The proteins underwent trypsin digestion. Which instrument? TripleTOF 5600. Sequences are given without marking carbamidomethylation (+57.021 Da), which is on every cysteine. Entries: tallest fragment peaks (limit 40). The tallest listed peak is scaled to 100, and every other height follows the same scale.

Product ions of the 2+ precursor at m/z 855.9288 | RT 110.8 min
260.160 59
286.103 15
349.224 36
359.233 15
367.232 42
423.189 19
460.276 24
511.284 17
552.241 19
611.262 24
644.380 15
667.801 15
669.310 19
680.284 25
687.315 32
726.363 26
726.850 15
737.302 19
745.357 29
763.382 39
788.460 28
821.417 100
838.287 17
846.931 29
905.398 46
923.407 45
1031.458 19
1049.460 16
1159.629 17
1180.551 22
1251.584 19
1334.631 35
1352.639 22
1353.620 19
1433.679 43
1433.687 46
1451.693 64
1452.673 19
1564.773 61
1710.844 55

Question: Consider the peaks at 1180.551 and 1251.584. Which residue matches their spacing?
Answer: They sit 71.033 apart, and that matches alanine (A) (residue mass 71.037).

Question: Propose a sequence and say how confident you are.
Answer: STDFTGAGSVGSIATVIGA
Confidence: 99%

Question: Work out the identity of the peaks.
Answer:
1451.693  b16
1564.773  b17
260.160  y3
1710.844  precursor
1433.687  b16-H2O
905.398  b10-H2O
923.407  b10
1334.631  b15-H2O
846.931  precursor-H2O^2+
788.460  y9
680.284  b7
460.276  y5
1180.551  b13
1352.639  b15
737.302  b8
1251.584  b14
552.241  b5
1159.629  y14
1049.460  b12-H2O
286.103  b3-H2O
359.233  y4

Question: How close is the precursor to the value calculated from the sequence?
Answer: The calculated value is m/z 855.9309, and the resulting error is -2.4 ppm.

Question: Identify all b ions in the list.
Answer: b5, b7, b8, b10, b13, b14, b15, b16 and b17.

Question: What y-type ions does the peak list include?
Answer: y3, y4, y5, y9 and y14.